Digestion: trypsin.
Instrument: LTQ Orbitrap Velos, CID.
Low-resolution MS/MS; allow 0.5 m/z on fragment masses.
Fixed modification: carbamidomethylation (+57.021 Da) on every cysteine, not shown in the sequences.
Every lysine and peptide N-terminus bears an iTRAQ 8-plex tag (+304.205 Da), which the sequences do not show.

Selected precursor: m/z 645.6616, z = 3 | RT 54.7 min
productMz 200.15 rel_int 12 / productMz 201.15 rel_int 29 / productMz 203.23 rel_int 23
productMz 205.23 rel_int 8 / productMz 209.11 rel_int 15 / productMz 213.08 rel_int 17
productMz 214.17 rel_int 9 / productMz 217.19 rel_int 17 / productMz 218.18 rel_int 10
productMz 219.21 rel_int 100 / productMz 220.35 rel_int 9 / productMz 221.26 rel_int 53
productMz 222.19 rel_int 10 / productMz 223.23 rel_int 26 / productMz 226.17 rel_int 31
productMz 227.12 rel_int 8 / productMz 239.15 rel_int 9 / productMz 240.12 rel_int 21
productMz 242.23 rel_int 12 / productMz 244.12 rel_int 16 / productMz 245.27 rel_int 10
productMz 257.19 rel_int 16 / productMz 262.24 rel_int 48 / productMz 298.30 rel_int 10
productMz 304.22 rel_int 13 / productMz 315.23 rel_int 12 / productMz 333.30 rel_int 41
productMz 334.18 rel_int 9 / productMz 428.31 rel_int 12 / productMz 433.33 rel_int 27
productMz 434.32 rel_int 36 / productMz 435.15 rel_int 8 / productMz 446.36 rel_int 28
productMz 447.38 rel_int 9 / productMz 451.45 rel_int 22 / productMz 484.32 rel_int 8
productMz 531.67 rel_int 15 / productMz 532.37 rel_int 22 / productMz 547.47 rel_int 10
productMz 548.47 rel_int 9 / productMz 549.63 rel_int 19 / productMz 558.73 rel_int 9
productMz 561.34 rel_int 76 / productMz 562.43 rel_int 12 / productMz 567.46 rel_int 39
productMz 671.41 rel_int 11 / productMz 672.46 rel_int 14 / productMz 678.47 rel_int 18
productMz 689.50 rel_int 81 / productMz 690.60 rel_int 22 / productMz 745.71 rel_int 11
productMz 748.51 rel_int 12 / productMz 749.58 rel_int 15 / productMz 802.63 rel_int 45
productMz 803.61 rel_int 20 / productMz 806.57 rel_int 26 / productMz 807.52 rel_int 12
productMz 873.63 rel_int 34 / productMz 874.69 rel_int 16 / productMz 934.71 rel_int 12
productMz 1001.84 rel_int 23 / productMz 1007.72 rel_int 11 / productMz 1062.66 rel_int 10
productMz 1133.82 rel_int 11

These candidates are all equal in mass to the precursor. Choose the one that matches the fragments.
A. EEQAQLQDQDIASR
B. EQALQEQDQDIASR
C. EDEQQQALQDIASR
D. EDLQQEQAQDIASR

Answer C: EDEQQQALQDIASR. b and y ion matches: 7 for A, 10 for B, 16 for C and 8 for D.

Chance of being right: 99%
Fragment assignments:
262.24,y2
315.23,y3-H2O
333.30,y3
428.31,y4-H2O or y8-H2O++
434.32,b1
435.15,b1 iso1
446.36,y4
447.38,y4 iso1
561.34,y5
562.43,y5 iso1
567.46,b7++
671.41,y6-H2O
672.46,y6-NH3
678.47,b3
689.50,y6
690.60,y6 iso1
745.71,b10++
802.63,y7
803.61,y7 iso1
806.57,b4
807.52,b4 iso1
873.63,y8
874.69,y8 iso1
934.71,b5
1001.84,y9
1062.66,b6
1133.82,b7